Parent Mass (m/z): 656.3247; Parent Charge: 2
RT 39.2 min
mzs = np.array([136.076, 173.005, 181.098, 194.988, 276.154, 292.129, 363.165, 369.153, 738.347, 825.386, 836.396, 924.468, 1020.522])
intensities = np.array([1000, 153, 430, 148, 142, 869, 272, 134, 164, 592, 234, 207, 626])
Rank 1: YQALSTEKDEK, 0.90
Mods: none
Elemental formula: C56H90N14O22
Matched intensity: 63%
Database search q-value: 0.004
Measured neutral mass: 1310.635 Da
Order not fixed by the main ion series: Y1-Q2, S5-D9, E10-K11
Fragment matches: 276.154 y2, 836.396 y7, 1020.522 y9, 292.129 b2, 363.165 b3, 136.076 immonium Y

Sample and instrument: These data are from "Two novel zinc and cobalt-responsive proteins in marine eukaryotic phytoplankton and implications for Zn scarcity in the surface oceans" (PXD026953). Digested with trypsin. MS instrument: Q Exactive.